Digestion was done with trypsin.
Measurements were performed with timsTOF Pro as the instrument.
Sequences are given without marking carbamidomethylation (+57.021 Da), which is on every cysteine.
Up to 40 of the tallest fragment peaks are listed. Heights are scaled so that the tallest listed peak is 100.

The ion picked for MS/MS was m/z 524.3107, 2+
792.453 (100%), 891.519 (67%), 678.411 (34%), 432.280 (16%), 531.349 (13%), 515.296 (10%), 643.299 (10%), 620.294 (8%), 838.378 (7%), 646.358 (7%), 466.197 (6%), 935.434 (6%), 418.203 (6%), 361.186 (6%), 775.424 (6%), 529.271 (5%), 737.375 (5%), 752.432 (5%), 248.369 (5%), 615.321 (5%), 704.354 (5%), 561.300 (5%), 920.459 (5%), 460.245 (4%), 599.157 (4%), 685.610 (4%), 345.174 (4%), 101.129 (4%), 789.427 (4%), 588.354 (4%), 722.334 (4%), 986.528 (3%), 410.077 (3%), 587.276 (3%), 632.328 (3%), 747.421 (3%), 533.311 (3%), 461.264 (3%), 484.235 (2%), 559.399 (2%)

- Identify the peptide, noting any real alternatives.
  GVVNFVTALK
Posterior probability: 0.99
Also possible: none found

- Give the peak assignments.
  792.453: y7
891.519: y8
678.411: y6
432.280: y4
531.349: y5
361.186: internal VNF
775.424: y7-NH3

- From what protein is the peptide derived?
  Succinate-semialdehyde dehydrogenase (PDIGIT_LOCUS9045, A0A9W4UJR0), residues 209 to 218.

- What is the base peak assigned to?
  That peak, m/z 792.453, is y7: the last 7 residues (NFVTALK), charge 1+.